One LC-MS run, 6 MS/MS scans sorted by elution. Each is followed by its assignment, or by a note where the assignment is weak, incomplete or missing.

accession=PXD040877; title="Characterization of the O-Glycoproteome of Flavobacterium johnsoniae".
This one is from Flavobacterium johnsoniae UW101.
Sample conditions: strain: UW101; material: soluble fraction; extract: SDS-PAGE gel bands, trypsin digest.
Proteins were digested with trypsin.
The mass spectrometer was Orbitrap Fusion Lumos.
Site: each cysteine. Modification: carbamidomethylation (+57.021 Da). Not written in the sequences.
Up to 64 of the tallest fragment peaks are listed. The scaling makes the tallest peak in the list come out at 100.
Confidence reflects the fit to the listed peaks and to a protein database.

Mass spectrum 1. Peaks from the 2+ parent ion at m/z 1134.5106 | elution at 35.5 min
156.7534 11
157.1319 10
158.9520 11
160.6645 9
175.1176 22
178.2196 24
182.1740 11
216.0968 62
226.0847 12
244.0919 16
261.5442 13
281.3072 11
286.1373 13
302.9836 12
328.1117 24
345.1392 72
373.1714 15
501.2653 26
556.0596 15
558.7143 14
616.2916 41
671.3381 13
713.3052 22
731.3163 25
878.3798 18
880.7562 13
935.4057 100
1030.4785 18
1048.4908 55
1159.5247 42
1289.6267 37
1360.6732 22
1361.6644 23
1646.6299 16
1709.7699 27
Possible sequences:
1. TNEVDGYEALQLGFDDKN(-17.03)EK	favoured
Ions assigned: 216.0968 -> b2, 244.0919 -> NE internal, 328.1117 -> b3-17, 345.1392 -> b3, 373.1714 -> y3, 501.2653 -> y4, 616.2916 -> y5, 713.3052 -> y6-18, 731.3163 -> y6, 878.3798 -> y7, 935.4057 -> y8, 1030.4785 -> y9-18, 1048.4908 -> y9, 1159.5247 -> y10-17, 1289.6267 -> y11, 1360.6732 -> y12

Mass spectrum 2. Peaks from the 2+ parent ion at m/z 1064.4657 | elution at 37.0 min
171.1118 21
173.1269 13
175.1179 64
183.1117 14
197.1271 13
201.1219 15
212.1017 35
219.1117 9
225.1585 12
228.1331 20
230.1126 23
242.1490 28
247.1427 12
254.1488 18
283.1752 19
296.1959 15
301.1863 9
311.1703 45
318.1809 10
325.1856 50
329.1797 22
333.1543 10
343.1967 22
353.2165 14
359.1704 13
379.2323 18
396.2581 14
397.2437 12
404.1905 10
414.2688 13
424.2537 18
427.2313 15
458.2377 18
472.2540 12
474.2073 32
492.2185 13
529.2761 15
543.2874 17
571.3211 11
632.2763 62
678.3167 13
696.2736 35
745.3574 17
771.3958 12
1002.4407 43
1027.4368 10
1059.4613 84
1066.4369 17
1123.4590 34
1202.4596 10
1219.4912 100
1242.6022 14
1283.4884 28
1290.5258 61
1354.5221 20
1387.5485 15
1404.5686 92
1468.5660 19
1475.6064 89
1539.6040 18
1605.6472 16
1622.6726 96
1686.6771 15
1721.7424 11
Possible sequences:
1. IGATVFANACGPCIGM(+15.99)W(+15.99)DR	favoured
Ions assigned: 171.1118 -> b2, 175.1179 -> y1, 212.1017 -> GAT-18 internal, 230.1126 -> GAT internal, 242.1490 -> b3, 318.1809 -> VFA internal, 325.1856 -> b4-18, 329.1797 -> GATV internal, 333.1543 -> FAN internal, 343.1967 -> b4, 404.1905 -> FANA internal, 424.2537 -> b5-18, 474.2073 -> y3-18, 492.2185 -> y3, 571.3211 -> b6-18, 632.2763 -> y5-64, 696.2736 -> y5, 745.3574 -> y6-64, 1002.4407 -> y8-64, 1059.4613 -> y9-64, 1066.4369 -> y8, 1123.4590 -> y9, 1219.4912 -> y10-64, 1283.4884 -> y10, 1290.5258 -> y11-64, 1354.5221 -> y11, 1404.5686 -> y12-64, 1468.5660 -> y12, 1475.6064 -> y13-64, 1539.6040 -> y13, 1622.6726 -> y14-64, 1686.6771 -> y14, 1721.7424 -> y15-64

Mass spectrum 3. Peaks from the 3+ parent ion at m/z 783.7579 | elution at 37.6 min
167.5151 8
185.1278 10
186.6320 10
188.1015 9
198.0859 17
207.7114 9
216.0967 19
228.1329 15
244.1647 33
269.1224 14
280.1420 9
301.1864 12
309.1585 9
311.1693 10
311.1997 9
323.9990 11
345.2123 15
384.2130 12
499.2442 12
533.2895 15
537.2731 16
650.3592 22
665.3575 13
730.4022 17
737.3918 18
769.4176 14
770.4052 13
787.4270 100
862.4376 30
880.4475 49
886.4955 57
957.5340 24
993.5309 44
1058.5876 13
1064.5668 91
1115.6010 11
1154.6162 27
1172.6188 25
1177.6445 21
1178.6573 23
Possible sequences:
1. NTLAHLSE(+14.02)IALGGTAVGTGLNTPK	probable
Modified residues: methylation on E8
Calculated monoisotopic mass: 2348.2700 Da
Bond coverage: 16 of 23
Ions assigned: 185.1278 -> LA internal, 188.1015 -> a2, 198.0859 -> b2-18, 216.0967 -> b2, 228.1329 -> LN internal, 244.1647 -> y2, 301.1864 -> a3, 311.1693 -> b3-18, 345.2123 -> y3, 537.2731 -> b5, 650.3592 -> b6, 730.4022 -> y7, 737.3918 -> b7, 769.4176 -> y8-18, 770.4052 -> y8-17, 787.4270 -> y8, 862.4376 -> b8-18, 880.4475 -> b8, 886.4955 -> y9, 957.5340 -> y10, 993.5309 -> b9, 1058.5876 -> y11, 1064.5668 -> b10, 1115.6010 -> y12, 1154.6162 -> y13-18, 1172.6188 -> y13, 1177.6445 -> b11, 1178.6573 -> b11 iso1

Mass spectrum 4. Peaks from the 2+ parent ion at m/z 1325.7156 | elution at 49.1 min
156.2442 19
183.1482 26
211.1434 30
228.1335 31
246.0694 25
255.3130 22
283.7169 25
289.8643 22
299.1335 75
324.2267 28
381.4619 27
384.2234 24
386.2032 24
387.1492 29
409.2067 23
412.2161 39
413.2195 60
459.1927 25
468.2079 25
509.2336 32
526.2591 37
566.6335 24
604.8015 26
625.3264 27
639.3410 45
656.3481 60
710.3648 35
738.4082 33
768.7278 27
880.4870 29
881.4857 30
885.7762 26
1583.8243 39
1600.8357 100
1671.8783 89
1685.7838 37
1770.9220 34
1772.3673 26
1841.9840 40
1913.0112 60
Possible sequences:
1. VPSNLNLAAVAPLLCAGITTW(+15.99)SPLR	outside chance
Ions assigned: 299.1335 -> PSN internal, 324.2267 -> PLL internal, 412.2161 -> PSNL internal, 526.2591 -> PSNLN internal, 625.3264 -> b6, 639.3410 -> PSNLNL internal, 656.3481 -> y5-18, 738.4082 -> b7, 880.4870 -> b9, 881.4857 -> b9 iso1, 1583.8243 -> y14-17, 1600.8357 -> y14, 1671.8783 -> y15, 1770.9220 -> y16, 1841.9840 -> y17, 1913.0112 -> y18

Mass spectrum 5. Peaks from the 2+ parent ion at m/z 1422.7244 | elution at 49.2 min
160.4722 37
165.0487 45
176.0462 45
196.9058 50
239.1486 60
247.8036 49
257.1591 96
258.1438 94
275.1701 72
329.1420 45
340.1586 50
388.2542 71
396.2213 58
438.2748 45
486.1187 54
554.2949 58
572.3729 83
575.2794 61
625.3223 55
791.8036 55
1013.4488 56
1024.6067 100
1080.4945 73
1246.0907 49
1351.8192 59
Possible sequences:
1. N(+0.98)GVGVFDVSHM(+15.99)GEFLLTGPNALALIQK	probable
Modified residues: deamidation on N1 and oxidation on M11
Calculated monoisotopic mass: 2843.4528 Da
Bond coverage: 9 of 26
Ions assigned: 257.1591 -> y2-18, 258.1438 -> y2-17, 275.1701 -> y2, 329.1420 -> b4, 340.1586 -> GPNA internal, 388.2542 -> y3, 396.2213 -> PNAL internal, 572.3729 -> y5, 575.2794 -> b6, 1013.4488 -> b10, 1024.6067 -> y10, 1080.4945 -> b21^2, 1351.8192 -> y13

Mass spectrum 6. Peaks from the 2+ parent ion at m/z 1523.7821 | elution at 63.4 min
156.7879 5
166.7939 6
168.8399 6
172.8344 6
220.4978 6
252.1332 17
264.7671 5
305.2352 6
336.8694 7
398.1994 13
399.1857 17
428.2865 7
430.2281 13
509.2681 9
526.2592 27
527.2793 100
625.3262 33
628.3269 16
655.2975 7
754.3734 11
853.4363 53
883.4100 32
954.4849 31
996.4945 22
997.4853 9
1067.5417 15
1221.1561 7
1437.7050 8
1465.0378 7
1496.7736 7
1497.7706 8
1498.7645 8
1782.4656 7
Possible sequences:
1. (+42.01)-NLQQVEELAEQIIGMQLITPQTPPEGK	probable
Modified residues: acetylation on the N-terminus
Calculated monoisotopic mass: 3045.5693 Da
Bond coverage: 13 of 26
Ions assigned: 252.1332 -> b2-18, 398.1994 -> b3, 430.2281 -> y4, 509.2681 -> y5-18, 526.2592 -> b4, 527.2793 -> y5, 625.3262 -> b5, 628.3269 -> y6, 754.3734 -> b6, 853.4363 -> y8, 883.4100 -> b7, 954.4849 -> y9, 996.4945 -> b8, 1437.7050 -> b12, 1496.7736 -> y14, 1497.7706 -> y14 iso1, 1498.7645 -> y14 iso2